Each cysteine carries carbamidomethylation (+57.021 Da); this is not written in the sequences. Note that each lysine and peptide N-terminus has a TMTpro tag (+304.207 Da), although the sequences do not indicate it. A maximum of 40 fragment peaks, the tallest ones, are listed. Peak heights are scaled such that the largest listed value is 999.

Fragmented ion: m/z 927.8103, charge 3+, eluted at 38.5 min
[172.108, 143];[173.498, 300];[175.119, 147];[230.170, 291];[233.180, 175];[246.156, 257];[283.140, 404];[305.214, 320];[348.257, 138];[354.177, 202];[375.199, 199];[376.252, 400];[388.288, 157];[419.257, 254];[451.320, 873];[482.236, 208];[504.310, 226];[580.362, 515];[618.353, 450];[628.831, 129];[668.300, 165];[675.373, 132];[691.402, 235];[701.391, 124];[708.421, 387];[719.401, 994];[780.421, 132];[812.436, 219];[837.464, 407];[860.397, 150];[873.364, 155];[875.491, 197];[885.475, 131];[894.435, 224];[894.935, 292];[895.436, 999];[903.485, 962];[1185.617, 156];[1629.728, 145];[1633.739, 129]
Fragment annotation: {"451.320": "y1", "580.362": "y2", "708.421": "y3", "837.464": "y4", "376.252": "b1", "504.310": "b2", "618.353": "b3", "719.401": "b4", "903.485": "b6", "1185.617": "b9", "701.391": "b4-H2O", "885.475": "b6-H2O", "348.257": "a1", "691.402": "a4", "875.491": "a6", "283.140": "internal PGQ", "354.177": "internal PGQA", "482.236": "internal PGQAQ", "305.214": "whole tag"}
Likeliest peptide: AQNTPSPGQAQADSSSLEQEK (confident)
PTMs: only the fixed ones
Formula: C103[13C]14H191N29[15N]4O44
Share of listed intensity explained: 60%
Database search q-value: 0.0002
Neutral mass: 2780.409 Da

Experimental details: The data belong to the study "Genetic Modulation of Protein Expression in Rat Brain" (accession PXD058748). This sample is of Rattus norvegicus origin. Sample conditions: material: whole brain. The peptides come from proteins digested with trypsin. Mass spectrometer Orbitrap Fusion, fragmentation HCD.